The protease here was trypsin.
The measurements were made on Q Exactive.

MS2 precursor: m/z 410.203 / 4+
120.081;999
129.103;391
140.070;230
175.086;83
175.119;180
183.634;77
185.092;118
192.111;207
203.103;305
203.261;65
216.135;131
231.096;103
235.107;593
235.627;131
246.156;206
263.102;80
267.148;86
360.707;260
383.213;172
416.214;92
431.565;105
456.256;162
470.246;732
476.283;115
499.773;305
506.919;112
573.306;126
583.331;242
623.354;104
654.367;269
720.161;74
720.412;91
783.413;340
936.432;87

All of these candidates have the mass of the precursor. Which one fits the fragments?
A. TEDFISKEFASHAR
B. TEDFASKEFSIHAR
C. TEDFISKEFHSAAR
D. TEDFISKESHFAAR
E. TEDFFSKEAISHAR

Final answer: E, TEDFFSKEAISHAR. Matched b and y ions: 9 for A, 8 for B, 5 for C, 5 for D and 14 for E.

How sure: very strong
Labelled peaks:
120.081 imm F
470.246 y4
235.107 FS internal
783.413 y7
203.103 a2
499.773 y9^2
654.367 y6
583.331 y5
192.111 y3^2
246.156 y2
175.119 y1
383.213 y3
456.256 y8^2
216.135 SK internal
235.627 y4^2
573.306 y10^2
431.565 y11^3
231.096 b2
416.214 SKEA internal
263.102 DF internal